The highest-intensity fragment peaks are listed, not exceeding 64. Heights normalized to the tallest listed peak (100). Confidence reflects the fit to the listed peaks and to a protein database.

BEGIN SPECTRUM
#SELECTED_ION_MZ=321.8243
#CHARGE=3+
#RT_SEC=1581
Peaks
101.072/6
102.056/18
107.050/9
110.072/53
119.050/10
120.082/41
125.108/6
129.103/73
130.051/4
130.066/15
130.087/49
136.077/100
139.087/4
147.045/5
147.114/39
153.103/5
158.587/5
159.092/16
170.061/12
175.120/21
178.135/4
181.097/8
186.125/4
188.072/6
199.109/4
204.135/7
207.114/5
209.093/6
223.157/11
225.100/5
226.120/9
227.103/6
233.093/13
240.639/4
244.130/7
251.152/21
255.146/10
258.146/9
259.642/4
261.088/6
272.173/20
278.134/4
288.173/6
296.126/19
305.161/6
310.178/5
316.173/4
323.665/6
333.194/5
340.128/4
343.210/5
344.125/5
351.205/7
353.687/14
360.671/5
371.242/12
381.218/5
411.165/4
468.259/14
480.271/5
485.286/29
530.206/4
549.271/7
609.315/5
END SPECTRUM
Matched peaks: 147.114 y1, 310.178 y2, 381.218 y3, 259.642 y4(2+), 360.671 y6(2+), 244.130 b2, 129.103 y1-H2O, 130.087 y1-NH3, 226.120 b2-H2O, 227.103 b2-NH3, 340.128 DSH internal, 411.165 DSHA internal, 110.072 imm H, 136.077 imm Y
Sequence: DKDSHAYK 98%
PTMs: none; Error: +5.5 ppm; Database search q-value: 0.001; Species: Candida albicans; Termini: one end was not made by the enzyme; Order not fixed by the main ion series: D1-K2, D3-S4

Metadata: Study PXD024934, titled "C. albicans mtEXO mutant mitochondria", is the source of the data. The analysed material came from Candida albicans. Experimental condition: material: isolated mitochondria; extract: FASP trypsin digest. Enzyme: trypsin. Data were collected with HCD fragmentation on LTQ Orbitrap Elite.